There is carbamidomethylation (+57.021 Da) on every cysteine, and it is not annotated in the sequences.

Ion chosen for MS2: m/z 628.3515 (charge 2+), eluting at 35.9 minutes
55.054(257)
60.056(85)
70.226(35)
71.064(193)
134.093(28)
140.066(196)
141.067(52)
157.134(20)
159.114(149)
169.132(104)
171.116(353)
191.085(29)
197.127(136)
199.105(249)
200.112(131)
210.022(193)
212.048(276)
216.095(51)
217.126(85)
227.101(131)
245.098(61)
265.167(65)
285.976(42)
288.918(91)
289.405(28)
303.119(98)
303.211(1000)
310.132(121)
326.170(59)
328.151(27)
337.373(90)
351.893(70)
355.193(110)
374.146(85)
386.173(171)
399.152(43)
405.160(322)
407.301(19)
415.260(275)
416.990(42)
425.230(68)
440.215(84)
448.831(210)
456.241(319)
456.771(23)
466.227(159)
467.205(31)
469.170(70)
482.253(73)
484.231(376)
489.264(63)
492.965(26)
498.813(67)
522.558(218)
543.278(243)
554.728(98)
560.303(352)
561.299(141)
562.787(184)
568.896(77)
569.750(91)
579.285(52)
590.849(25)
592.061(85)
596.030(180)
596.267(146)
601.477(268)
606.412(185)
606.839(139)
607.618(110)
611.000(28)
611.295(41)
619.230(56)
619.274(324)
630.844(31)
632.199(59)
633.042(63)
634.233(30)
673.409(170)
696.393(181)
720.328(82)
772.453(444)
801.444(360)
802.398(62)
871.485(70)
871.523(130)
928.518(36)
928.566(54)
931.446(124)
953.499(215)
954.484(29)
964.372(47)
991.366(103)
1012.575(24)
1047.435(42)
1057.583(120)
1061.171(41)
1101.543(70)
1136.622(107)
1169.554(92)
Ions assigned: y2+ +KR = 303.211 | y4+ +AD = 489.264 | y5+ +A = 560.303 | y6+ +L = 673.409 | y7+ +V = 772.453 | y8+ +V = 871.523 | y9+ +G = 928.566 | y10+ +E = 1057.583 | b2+ +TP = 199.105 | b3+ +E = 328.151 | b5+ +GV = 484.231 | b7+ +VL = 696.393 | b10+ +AAD = 953.499 | y5-NH3+ = 543.278 | y11-H2O+ = 1136.622 | b3-H2O+ = 310.132 | b5-H2O+ = 466.227 | a2+ = 171.116 | a5+ = 456.241 | PEGVV internal = 482.253
Sequence: TPEGVVLAADKR
How sure: high, 99%
Alternative assignments: none
Mods: none
Chemical formula: C54H94N16O18
Monoisotopic mass: 1254.6932 Da
Cleavages seen: 8 of 11
Precursor neutral mass: 1254.688 Da

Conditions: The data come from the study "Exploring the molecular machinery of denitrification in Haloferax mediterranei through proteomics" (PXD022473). Sampled organism(s): Haloferax mediterranei ATCC 33500. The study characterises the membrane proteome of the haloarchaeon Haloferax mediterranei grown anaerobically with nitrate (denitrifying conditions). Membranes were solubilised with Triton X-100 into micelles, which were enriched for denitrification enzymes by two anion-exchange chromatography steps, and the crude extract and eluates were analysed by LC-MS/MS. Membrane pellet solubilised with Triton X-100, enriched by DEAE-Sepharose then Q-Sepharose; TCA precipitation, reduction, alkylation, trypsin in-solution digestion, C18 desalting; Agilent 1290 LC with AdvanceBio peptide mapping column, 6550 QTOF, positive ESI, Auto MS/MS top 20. Experimental condition: strain: R-4 (ATCC 33500); material: membrane fraction (detergent micelles); genotype: wild type; treatment: anaerobic with 50 mM nitrate (denitrifying); time: 6 days anaerobic incubation; medium: 20% salt water with 0.5% yeast extract; extract: Triton X-100 solubilised membrane proteins; method: reversed-phase peptide LC, positive ESI QTOF, Auto MS/MS. Peptides were produced with trypsin as the protease. Acquired with CID fragmentation.